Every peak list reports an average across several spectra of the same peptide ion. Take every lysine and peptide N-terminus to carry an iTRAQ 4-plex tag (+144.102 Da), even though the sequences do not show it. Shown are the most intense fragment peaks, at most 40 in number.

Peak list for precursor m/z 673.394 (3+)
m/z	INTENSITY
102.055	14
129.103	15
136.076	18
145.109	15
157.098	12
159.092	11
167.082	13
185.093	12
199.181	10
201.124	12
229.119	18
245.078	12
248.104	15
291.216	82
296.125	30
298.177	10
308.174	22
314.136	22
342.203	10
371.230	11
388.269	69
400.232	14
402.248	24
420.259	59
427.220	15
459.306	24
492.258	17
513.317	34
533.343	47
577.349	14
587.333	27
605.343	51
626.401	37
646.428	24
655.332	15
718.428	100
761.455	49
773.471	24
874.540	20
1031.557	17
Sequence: YPSIIPSELIDLIEK (very high, 99%)
Modified residues: only the fixed ones | Theoretical neutral mass: 2017.1591 Da | Bond coverage: 11 of 14 | Order taken from the database: P2-S3, P6-E8
Fragment matches: {"E immonium": 102.055, "Y immonium": 136.076, "tag ion": 145.109, "int PS-28": 157.098, "int PS-18": 167.082, "int PS": 185.093, "int SI": 201.124, "int ID": 229.119, "y(1)": 291.216, "int PSE-18": 296.125, "int PSI": 298.177, "b(1)": 308.174, "int PSE": 314.136, "int LID": 342.203, "y(2)-18": 402.248, "y(2)": 420.259, "int IPSE": 427.220, "b(3)": 492.258, "y(3)": 533.343, "a(4)": 577.349, "b(4)-18": 587.333, "b(4)": 605.343, "y(4)": 646.428, "int PSELID": 655.332, "b(5)": 718.428, "y(5)": 761.455, "y(6)": 874.540, "b(8)": 1031.557}

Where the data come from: Sample from Plasmodium falciparum. Note that fragmentation was by HCD.